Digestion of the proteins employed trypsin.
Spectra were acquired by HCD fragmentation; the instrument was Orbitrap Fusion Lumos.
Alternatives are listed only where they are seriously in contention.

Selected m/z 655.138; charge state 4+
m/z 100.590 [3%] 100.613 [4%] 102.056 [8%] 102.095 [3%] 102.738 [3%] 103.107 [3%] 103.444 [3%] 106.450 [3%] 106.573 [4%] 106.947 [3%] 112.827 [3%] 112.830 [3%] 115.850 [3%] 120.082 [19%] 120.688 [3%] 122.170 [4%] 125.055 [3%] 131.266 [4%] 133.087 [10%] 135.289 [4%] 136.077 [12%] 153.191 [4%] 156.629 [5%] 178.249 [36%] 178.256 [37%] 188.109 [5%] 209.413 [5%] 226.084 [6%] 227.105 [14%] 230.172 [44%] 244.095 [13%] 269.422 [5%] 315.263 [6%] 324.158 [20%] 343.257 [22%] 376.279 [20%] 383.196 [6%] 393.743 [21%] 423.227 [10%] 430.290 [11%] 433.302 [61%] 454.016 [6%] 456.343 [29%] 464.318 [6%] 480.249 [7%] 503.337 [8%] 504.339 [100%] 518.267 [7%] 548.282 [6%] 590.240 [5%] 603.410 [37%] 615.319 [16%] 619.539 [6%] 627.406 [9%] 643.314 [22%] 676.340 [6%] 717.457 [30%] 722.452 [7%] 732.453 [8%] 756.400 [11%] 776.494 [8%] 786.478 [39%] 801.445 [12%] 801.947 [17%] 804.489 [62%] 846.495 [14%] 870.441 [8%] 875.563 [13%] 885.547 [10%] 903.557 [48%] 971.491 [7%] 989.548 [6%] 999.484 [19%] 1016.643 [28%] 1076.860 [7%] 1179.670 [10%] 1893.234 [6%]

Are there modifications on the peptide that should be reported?
Yes: a TMT 6/10/11-plex tag on the N-terminus and a TMT 6/10/11-plex tag on K20.

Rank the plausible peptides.
[TMT6plex]-LIFNSVIPPEVGYINEVAGK[TMT6plex] (confidence 0.99)

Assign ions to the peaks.
imm(E) = 102.06; imm(F) = 120.08; imm(Y) = 136.08; int NE-H2O = 226.08; int PE = 227.11; tag ion = 230.17; int NE = 244.10; a1 = 315.26; int PPE = 324.16; b1 = 343.26; y1 = 376.28; int PEVG = 383.20; int PPEV = 423.23; y2 = 433.30; b2 = 456.34; int PPEVG = 480.25; y3 = 504.34; b3 = 603.41; int PPEVGY = 643.31; b4 = 717.46; y5 = 732.45; a5 = 776.49; b5-H2O = 786.48; y13++ = 801.45; y13++ iso1 = 801.95; b5 = 804.49; y6 = 846.50; a6 = 875.56; b6-H2O = 885.55; b6 = 903.56; b7 = 1016.64; y9 = 1179.67

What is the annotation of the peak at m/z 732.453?
Ion y5 is the peak at m/z 732.453: the last 5 residues (EVAGK), charge 1+.